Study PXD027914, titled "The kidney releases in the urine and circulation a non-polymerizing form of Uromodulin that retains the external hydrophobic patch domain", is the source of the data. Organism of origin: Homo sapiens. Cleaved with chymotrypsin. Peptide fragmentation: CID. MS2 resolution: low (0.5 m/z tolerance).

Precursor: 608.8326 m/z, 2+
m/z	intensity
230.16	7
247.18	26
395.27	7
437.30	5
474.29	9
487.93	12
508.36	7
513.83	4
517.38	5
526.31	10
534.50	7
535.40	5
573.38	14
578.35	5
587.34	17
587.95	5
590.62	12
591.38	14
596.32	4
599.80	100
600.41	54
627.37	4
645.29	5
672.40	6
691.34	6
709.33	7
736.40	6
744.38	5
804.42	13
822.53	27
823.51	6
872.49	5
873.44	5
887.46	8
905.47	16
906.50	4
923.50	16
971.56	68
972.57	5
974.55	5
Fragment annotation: 395.27 (y3+ +TKF), 508.36 (y4+ +I), 736.40 (y6+ +DI), 873.44 (y7+ +H), 437.30 (y7++), 974.55 (y8+ +T), 487.93 (y8++), 596.32 (b5+), 709.33 (b6+ +I), 822.53 (b7+ +I), 923.50 (b8+ +T), 526.31 (b9++ +K), 578.35 (b5-H2O+), 691.34 (b6-H2O+), 804.42 (b7-H2O+), 905.47 (b8-H2O+), 599.80 (parent-H2O++), 823.51 (b7+ isotope)
Rank 1: ELTHDIITKF - near certain
Elemental formula: C56H89N13O17
Calculated mass: 1215.6499 Da
Backbone bonds with an ion: 8 of 9
Protein match: Alpha-1-antitrypsin (SERPINA1, P01009)
Position in protein: 290-299
Residues whose order the peaks leave open: E1-L2